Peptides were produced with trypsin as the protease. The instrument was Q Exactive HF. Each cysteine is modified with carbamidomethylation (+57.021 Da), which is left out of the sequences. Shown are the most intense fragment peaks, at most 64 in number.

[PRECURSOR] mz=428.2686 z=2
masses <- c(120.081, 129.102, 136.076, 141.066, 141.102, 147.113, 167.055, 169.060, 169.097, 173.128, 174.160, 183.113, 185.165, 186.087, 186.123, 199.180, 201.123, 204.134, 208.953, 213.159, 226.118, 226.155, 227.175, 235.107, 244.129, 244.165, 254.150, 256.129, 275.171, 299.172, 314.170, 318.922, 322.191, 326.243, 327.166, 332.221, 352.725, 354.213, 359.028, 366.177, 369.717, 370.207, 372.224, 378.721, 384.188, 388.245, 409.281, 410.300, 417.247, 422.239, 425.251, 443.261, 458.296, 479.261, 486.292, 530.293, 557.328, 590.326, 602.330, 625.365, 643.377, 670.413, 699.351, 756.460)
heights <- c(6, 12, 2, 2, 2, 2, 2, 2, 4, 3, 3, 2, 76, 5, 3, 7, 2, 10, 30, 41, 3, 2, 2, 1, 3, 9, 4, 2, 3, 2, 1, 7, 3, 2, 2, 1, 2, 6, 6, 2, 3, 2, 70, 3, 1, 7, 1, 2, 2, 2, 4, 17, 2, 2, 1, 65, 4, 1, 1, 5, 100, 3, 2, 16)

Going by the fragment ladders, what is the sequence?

Given a precursor m/z of 428.2686 and a charge of 2+, the neutral mass equals 854.523 Da.

Reading from the C-terminal end, the y series starts at water plus a proton (19.018):
y1 147.113: +128.095 = K
y2 204.134: +57.021 = G
y3 275.171: +71.037 = A
y4 372.224: +97.053 = P
y5 443.261: +71.037 = A
y6 530.293: +87.032 = S
y7 643.377: +113.084 = L/I
y8 756.460: +113.083 = L/I
Between the last y ion and the whole peptide (MH+): 99.07 = V

b fragments, read from the N-terminus, starting with one proton (1.007):
b2 213.159: +212.152 = a gap consistent with L/I + V
b3 326.243: +113.084 = L/I

The assignment is VLISAPAGK, and calculation gives its mass as 854.523 Da. Note that the steps do not separate L from I.

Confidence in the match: 99%
Peak labels:
129.102 → y_1-H2O
141.102 → int. AP-CO
147.113 → y_1
169.097 → int. AP
173.128 → int. IS-CO
183.113 → int. IS-H2O
185.165 → a_2
186.123 → y_2-H2O
199.180 → int. LI-CO
201.123 → int. IS
204.134 → y_2
213.159 → b_2
226.118 → int. PAG
227.175 → int. LI
256.129 → int. SAP
275.171 → y_3
322.191 → y_7++
326.243 → b_3
327.166 → int. SAPA
354.213 → y_4-H2O
372.224 → y_4
443.261 → y_5
530.293 → y_6
625.365 → y_7-H2O
643.377 → y_7
756.460 → y_8